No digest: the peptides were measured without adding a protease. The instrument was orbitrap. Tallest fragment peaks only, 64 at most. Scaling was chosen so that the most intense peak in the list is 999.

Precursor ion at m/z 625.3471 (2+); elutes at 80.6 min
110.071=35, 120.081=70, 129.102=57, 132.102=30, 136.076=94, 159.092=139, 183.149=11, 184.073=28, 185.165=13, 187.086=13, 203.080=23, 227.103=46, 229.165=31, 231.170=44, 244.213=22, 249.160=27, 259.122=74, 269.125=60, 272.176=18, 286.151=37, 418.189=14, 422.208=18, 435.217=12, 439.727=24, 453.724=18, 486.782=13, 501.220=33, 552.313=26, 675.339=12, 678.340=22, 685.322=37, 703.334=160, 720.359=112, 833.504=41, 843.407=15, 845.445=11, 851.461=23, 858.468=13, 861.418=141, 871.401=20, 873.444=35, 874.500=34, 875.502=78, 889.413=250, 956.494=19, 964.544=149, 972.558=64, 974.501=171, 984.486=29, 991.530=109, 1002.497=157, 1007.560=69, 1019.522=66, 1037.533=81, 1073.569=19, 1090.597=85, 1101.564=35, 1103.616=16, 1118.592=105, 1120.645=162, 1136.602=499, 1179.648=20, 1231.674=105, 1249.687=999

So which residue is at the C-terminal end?
Leucine or isoleucine, L/I.

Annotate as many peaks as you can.
imm. F 120.081
y(1) 132.102
imm. W 159.092
y(2) 231.170
b(2)-17 269.125
b(2) 286.151
RMF internal 435.217
b(6)^2+ 453.724
y(8)-17^2+ 552.313
b(5)-17 703.334
b(5) 720.359
y(6) 833.504
b(6)-17 889.413
y(7) 964.544
a(7) 991.530
b(7)-17 1002.497
b(7) 1019.522
a(8) 1090.597
b(8)-17 1101.564
y(8)-17 1103.616
b(8) 1118.592
y(8) 1120.645
p 1249.687

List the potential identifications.
ERMFRWLVL (99%)

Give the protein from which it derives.
Myosin-9 (MYH9, P35579), residues 423 to 431.

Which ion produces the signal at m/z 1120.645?
m/z 1120.645 is identified as y(8), representing the last 8 residues (RMFRWLVL), charge 1+.

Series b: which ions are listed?
b2, b5, b6, b7 and b8.

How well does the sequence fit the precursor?
-0.4 ppm, based on a calculated m/z of 625.3473.